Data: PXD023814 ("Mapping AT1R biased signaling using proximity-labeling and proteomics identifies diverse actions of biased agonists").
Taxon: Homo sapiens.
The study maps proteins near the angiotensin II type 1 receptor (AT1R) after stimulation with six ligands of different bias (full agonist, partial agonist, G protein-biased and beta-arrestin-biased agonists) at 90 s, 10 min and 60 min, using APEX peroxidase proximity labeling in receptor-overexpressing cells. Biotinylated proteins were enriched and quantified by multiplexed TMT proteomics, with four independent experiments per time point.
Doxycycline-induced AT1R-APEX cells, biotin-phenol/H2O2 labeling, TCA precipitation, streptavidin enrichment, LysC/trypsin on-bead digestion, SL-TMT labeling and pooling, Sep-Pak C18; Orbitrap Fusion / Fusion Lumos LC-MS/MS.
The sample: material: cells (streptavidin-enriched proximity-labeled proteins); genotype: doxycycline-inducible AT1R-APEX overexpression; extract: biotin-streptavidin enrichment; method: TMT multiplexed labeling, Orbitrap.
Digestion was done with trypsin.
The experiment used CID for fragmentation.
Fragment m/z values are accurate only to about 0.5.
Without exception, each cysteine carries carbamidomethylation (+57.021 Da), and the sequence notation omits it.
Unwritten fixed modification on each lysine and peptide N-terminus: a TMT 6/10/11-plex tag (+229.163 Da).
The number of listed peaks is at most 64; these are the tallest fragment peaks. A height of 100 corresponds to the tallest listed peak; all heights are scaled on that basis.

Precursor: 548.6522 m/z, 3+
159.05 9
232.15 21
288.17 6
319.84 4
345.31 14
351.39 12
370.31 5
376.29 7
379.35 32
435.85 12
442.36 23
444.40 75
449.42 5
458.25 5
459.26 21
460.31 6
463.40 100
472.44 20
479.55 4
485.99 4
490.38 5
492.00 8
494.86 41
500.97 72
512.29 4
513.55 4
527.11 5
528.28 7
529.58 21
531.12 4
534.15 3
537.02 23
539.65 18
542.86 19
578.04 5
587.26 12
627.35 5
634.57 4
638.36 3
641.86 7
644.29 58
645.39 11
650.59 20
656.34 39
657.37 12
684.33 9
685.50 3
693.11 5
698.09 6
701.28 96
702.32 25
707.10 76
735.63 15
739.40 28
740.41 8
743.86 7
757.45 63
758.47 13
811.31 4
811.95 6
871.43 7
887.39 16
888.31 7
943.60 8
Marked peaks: [(159.05, "W immonium"), (232.15, "y2"), (345.31, "y3"), (351.39, "y7²⁺"), (379.35, "b5²⁺"), (442.36, "b2"), (444.40, "y8²⁺"), (459.26, "y4"), (460.31, "y4 M+1"), (463.40, "b6-H2O²⁺"), (472.44, "b6²⁺"), (494.86, "y9²⁺"), (500.97, "b7²⁺"), (529.58, "b8²⁺"), (587.26, "y5"), (638.36, "b4-H2O"), (644.29, "y6"), (645.39, "y6 M+1"), (650.59, "b10²⁺"), (656.34, "b4"), (657.37, "b4 M+1"), (684.33, "y7-NH3"), (685.50, "y7-NH3 M+1"), (701.28, "y7"), (702.32, "y7 M+1"), (707.10, "b11²⁺"), (735.63, "b12²⁺"), (739.40, "b5-H2O"), (740.41, "b5-H2O M+1"), (757.45, "b5"), (758.47, "b5 M+1"), (887.39, "y8"), (888.31, "y8 M+1"), (943.60, "b6")]
Call: IVTITWGGQNIGR
Probability: 99%
PTMs: only the fixed ones | Calculated monoisotopic mass: 1642.9358 Da | Precursor error: -0.6 ppm | Share of listed intensity explained: 83% | Backbone bonds with an ion: 10 of 12 | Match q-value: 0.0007 | From protein: Filamin-A (FLNA, P21333) | Organism: Homo sapiens | Cleavage: one end was not made by the enzyme | Residues the ladder does not order: I1-V2, T3-I4